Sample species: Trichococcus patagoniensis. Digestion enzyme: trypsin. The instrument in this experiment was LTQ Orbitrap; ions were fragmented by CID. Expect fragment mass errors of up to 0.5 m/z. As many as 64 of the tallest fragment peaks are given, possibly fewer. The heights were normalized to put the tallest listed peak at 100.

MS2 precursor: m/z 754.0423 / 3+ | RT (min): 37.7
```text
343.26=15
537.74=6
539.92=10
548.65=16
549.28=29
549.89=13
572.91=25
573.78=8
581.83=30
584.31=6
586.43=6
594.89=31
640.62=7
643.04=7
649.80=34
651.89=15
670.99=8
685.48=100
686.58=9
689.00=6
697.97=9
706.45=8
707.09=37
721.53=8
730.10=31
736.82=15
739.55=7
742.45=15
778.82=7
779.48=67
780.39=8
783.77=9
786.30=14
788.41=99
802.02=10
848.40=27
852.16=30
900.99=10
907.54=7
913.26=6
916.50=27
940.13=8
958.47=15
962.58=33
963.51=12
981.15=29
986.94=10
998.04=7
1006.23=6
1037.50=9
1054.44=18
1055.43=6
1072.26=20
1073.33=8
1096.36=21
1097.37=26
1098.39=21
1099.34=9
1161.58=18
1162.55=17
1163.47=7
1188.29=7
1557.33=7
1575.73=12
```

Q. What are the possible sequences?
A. EGLEEMLRNPENYPQATIR (confident)

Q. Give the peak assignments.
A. y(6)++ 343.26, y(10)++ 594.89, y(11)-H2O++ 643.04, b(11)++ 649.80, y(11)++ 651.89, y(6) 685.48, y(6) isotope 686.58, b(12)-H2O++ 697.97, b(12)++ 707.09, y(12)++ 730.10, b(13)-H2O++ 779.48, y(13)++ 786.30, b(13)++ 788.41, y(7) 848.40, y(14)++ 852.16, b(15)++ 900.99, y(15)-H2O++ 907.54, y(15)++ 916.50, b(8) 958.47, y(8) 962.58, y(8) isotope 963.51, y(16)++ 981.15, b(17)++ 986.94, y(17)++ 1037.50, b(9)-H2O 1054.44, b(9)-H2O isotope 1055.43, b(13) 1575.73

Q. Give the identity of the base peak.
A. Peak m/z 685.48 -> y(6): the last 6 residues (PQATIR), charge 1+.

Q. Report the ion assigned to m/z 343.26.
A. The ion at m/z 343.26 is y(6)++, corresponding to the last 6 residues (PQATIR), charge 2+.

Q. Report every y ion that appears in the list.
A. y6, y7, y8, y10, y11, y12, y13, y14, y15, y16 and y17.

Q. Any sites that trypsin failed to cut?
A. Count: 1. Location: after R8.